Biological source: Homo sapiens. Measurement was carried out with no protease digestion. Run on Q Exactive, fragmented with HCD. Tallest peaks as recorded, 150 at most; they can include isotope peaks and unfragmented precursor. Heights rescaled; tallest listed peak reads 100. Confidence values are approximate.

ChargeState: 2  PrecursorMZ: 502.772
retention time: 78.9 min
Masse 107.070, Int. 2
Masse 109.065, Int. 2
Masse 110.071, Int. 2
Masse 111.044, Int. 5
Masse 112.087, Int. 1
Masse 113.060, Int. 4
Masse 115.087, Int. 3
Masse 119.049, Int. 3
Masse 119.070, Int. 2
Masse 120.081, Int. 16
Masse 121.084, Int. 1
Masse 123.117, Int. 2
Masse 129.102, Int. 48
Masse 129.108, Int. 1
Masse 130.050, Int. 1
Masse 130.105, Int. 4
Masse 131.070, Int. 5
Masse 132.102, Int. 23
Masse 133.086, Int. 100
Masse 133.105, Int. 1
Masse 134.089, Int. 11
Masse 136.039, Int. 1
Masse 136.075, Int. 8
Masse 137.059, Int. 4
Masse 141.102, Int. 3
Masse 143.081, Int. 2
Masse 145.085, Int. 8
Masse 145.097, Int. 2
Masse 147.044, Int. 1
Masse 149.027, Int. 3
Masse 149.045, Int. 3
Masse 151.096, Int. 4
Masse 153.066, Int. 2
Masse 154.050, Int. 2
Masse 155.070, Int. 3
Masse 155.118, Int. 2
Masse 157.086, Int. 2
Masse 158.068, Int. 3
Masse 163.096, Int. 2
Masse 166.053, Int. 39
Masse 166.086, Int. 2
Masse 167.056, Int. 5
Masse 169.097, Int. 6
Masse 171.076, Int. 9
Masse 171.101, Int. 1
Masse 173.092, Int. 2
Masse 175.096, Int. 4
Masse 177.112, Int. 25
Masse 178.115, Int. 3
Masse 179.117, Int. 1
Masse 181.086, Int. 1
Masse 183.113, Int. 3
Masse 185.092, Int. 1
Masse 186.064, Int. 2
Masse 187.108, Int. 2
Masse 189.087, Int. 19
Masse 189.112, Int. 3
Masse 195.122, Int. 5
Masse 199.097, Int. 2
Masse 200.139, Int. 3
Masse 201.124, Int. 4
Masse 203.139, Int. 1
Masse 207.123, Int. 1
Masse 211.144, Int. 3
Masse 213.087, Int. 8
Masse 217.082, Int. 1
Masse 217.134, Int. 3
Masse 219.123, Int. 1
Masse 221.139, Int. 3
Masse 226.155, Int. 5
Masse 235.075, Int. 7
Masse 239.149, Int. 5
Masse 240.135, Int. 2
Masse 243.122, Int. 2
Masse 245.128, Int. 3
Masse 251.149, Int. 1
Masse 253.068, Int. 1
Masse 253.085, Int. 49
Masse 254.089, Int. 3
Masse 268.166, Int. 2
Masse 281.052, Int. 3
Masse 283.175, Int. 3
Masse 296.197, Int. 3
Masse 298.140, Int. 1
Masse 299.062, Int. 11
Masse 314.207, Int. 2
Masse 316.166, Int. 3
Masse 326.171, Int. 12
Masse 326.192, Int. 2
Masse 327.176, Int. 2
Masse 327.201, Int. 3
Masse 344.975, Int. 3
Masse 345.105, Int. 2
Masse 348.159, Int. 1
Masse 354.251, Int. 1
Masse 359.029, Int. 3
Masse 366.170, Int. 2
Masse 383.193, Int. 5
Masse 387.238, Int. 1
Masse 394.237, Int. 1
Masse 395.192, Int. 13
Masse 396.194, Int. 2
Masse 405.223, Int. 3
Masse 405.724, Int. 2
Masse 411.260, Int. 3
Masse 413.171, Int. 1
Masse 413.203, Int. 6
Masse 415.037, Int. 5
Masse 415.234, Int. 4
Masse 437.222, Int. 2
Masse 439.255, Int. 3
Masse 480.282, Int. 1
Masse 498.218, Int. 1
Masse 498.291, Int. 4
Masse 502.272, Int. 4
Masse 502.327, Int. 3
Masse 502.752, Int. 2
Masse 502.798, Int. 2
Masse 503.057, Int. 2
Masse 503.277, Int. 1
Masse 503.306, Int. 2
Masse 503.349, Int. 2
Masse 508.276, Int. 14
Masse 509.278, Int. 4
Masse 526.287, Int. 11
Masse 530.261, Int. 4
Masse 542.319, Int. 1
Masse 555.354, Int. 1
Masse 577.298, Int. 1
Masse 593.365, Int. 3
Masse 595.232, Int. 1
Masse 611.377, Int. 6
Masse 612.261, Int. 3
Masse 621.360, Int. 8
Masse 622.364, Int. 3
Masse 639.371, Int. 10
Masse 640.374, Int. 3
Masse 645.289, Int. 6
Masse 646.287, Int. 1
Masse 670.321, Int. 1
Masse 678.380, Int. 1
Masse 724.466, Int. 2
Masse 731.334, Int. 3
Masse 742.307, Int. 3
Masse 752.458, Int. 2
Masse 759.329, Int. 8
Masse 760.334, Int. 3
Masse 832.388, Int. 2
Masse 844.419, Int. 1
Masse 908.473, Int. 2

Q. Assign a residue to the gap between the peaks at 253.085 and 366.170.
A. With a residue mass of 113.084, leucine or isoleucine (L/I) matches the gap of 113.085.

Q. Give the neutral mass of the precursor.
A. Evaluating 2 × (m/z − 1.00728) gives 1003.529 Da.

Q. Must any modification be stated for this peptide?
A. Yes (oxidation on M9).

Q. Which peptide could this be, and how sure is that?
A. LPDLSIISM[+15.9949], 98%

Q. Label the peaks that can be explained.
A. y1 166.053, y1 iso1 167.056, y2-64 189.087, b2 211.144, y2-18 235.075, y2 253.085, y2 iso1 254.089, internal-LSI-18 296.197, internal-LSI 314.207, b3 326.171, b3 iso1 327.176, y3-18 348.159, y3 366.170, a4 411.260, internal-PDLS 413.203, b4 439.255, a5 498.291, b5-18 508.276, b5-18 iso1 509.278, b5 526.287, a6 611.377, b6-18 621.360, b6-18 iso1 622.364, b6 639.371, b6 iso1 640.374, b7 752.458